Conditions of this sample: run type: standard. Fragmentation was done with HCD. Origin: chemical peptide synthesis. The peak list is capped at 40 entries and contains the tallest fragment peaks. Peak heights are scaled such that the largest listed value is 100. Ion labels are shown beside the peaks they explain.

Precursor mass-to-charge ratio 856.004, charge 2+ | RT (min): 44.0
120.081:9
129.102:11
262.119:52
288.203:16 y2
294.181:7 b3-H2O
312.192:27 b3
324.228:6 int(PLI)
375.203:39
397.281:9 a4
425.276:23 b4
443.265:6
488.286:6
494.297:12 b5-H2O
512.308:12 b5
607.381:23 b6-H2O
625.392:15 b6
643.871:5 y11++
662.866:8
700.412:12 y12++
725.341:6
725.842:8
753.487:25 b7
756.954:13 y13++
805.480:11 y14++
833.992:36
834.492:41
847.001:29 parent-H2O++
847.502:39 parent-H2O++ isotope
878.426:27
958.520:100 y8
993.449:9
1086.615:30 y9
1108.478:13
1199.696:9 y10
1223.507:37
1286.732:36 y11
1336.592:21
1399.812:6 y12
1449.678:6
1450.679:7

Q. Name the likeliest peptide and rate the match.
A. {"TPLISLKPLTETELR": "99%"}

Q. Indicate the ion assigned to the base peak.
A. The ion y8 accounts for m/z 958.520: the last 8 residues (PLTETELR), charge 1+.